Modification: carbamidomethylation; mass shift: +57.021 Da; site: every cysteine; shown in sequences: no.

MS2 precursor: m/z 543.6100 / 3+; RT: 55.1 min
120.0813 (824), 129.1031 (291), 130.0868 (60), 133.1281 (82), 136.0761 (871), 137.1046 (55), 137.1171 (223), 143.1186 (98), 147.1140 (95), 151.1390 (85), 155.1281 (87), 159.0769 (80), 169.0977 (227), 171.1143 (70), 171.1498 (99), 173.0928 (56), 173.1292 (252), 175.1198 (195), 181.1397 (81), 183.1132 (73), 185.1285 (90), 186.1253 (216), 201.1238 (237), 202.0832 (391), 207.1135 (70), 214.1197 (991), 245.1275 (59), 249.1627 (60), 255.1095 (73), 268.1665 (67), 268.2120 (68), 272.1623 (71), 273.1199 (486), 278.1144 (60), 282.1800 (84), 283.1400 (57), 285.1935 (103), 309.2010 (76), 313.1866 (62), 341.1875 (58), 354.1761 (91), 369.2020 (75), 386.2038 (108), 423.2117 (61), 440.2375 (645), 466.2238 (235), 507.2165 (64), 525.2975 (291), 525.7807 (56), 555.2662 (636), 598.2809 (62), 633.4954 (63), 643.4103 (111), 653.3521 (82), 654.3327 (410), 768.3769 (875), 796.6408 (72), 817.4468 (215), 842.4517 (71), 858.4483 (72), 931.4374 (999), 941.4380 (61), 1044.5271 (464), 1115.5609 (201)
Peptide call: GGVVNSALYNVDAGHR
Posterior probability: 99%
Modifications: none; Chemical formula: C69H109N23O23; Calculated mass: 1627.8067 Da; Error: +0.9 ppm; Taxon: Homo sapiens; Order not shown by the fragments: G1-V3, N5-S6, G14-H15
Explained peaks:
175.1198,y1
369.2020,y3
440.2375,y4
555.2662,y5
654.3327,y6
768.3769,y7
931.4374,y8
466.2238,y8++
1044.5271,y9
1115.5609,y10
214.1197,b3
313.1866,b4
423.2117,y4-NH3
186.1253,a3
285.1935,a4
159.0769,internal-SA
185.1285,internal-AL
202.0832,internal-NS
255.1095,internal-NSA-H2O
272.1623,internal-SAL
273.1199,internal-NSA
278.1144,internal-YN
386.2038,internal-NSAL
136.0761,Y immonium

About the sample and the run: Source organism: Homo sapiens. Sample details: material: cultured cells; fraction: HILIC fraction 11. The fragmentation method was HCD.